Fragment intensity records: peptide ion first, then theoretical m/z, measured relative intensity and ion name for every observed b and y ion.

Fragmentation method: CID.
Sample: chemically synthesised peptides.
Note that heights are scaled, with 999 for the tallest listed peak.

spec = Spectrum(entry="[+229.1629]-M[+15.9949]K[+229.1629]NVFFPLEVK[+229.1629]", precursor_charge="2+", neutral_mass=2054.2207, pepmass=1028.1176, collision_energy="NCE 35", peak_mz=np.array([376.276, 377.206, 475.344, 604.387, 621.359, 669.886, 717.471, 726.428, 734.464, 790.949, 814.524, 840.018, 848.506, 947.575, 961.592, 1094.643, 1108.660, 1207.729, 1241.712, 1321.772, 1451.849, 1580.891, 1679.030, 1679.959]), relInt=np.array([370, 30, 390, 160, 50, 30, 20, 40, 80, 140, 999, 260, 70, 160, 420, 240, 380, 120, 579, 170, 140, 350, 130, 360]), ion=["y1", "b1", "y2", "y3", "b6++", "b7++", "y4", "b8++", "b2", "b9++", "y5", "y10++", "b3", "b4", "y6", "b5", "y7", "y8", "b6", "y9", "b8", "b9", "y10", "b10"])

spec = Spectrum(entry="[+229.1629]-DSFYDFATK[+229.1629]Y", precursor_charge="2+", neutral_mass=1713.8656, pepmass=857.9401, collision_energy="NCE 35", peak_mz=np.array([345.197, 432.229, 539.339, 579.298, 640.387, 711.424, 742.361, 767.403, 973.519, 1004.456, 1075.493, 1136.583, 1176.541, 1283.651, 1370.683]), relInt=np.array([729, 50, 110, 50, 190, 130, 100, 440, 100, 70, 80, 70, 40, 40, 999]), ion=["b1", "b2", "y2", "b3", "y3", "y4", "b4", "b9++", "y6", "b6", "b7", "y7", "b8", "y8", "y9"])

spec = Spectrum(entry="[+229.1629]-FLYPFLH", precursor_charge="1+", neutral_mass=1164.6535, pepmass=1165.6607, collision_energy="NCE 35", peak_mz=np.array([377.239, 490.323, 513.282, 653.386, 676.345, 750.439, 789.429, 897.507, 1010.591]), relInt=np.array([160, 370, 160, 999, 90, 40, 60, 250, 420]), ion=["b1", "b2", "y4", "b3", "y5", "b4", "y6", "b5", "b6"])

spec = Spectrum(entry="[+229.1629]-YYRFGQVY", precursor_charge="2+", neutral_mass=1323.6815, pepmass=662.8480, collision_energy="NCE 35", peak_mz=np.array([281.150, 393.234, 430.237, 458.748, 522.777, 556.297, 572.311, 613.298, 712.398, 769.399, 859.466, 916.488, 932.462, 1044.546, 1143.615]), relInt=np.array([50, 100, 30, 100, 749, 100, 999, 20, 50, 70, 10, 50, 230, 150, 20]), ion=["y2", "b1", "b4++", "b5++", "b6++", "b2", "b7++", "y5", "b3", "y6", "b4", "b5", "y7", "b6", "b7"])

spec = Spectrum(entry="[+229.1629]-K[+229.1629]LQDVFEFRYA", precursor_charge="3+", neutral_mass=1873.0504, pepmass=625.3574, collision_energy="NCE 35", peak_mz=np.array([253.118, 294.218, 350.760, 409.219, 414.789, 472.302, 521.837, 523.751, 556.288, 587.428, 595.371, 659.892, 685.330, 700.512, 733.426, 832.399, 931.467, 943.598, 1042.666, 1046.494, 1174.553, 1287.637]), relInt=np.array([20, 50, 60, 10, 90, 829, 180, 20, 470, 40, 400, 999, 40, 20, 70, 110, 280, 20, 10, 60, 20, 20]), ion=["y2", "b1++", "b2++", "y3", "b3++", "b4++", "b5++", "y8++", "y4", "b1", "b6++", "b7++", "y5", "b2", "b8++", "y6", "y7", "b4", "b5", "y8", "y9", "y10"])

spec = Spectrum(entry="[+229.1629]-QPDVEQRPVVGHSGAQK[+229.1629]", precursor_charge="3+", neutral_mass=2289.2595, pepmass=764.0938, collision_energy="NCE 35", peak_mz=np.array([358.229, 376.276, 504.334, 506.790, 541.793, 570.308, 575.371, 590.320, 604.851, 632.393, 639.854, 669.377, 682.902, 689.388, 717.899, 719.425, 746.931, 786.428, 798.419, 811.452, 829.944, 856.484, 858.455, 860.986, 893.974, 913.505, 918.500, 926.478, 958.003, 967.026, 1012.574, 1082.579, 1208.695]), relInt=np.array([200, 40, 20, 10, 60, 240, 20, 20, 40, 60, 20, 40, 30, 30, 20, 110, 320, 50, 160, 20, 20, 30, 20, 569, 10, 40, 20, 20, 90, 999, 30, 10, 80]), ion=["b1", "y1", "y2", "y8++", "b7++", "b3", "y3", "b8++", "y10++", "y4", "b9++", "b4", "y11++", "b10++", "b11++", "y5", "y12++", "b12++", "b5", "y13++", "b13++", "y6", "b14++", "y14++", "b15++", "y7", "y15++", "b6", "b16++", "y16++", "y8", "b7", "y10"])

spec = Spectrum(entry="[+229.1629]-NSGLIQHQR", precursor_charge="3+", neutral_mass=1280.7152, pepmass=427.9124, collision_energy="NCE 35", peak_mz=np.array([175.119, 220.622, 284.651, 303.178, 341.193, 344.213, 397.735, 440.236, 469.762, 488.267, 490.280, 554.309, 568.295, 601.351, 681.379, 714.435, 842.493]), relInt=np.array([90, 102, 38, 218, 230, 13, 90, 525, 26, 371, 154, 141, 628, 999, 102, 205, 90]), ion=["y1", "y3++", "y4++", "y2", "y5++", "b1", "y6++", "y3", "y8++", "b3", "b7++", "b8++", "y4", "b4", "y5", "b5", "b6"])

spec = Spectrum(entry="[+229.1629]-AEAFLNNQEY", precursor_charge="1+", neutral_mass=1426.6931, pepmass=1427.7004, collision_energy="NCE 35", peak_mz=np.array([430.250, 501.287, 648.355, 761.440, 780.352, 875.482, 927.421, 989.525, 998.458, 1117.584, 1127.500, 1246.627]), relInt=np.array([130, 210, 460, 450, 10, 430, 20, 370, 10, 569, 20, 999]), ion=["b2", "b3", "b4", "b5", "y6", "b6", "y7", "b7", "y8", "b8", "y9", "b9"])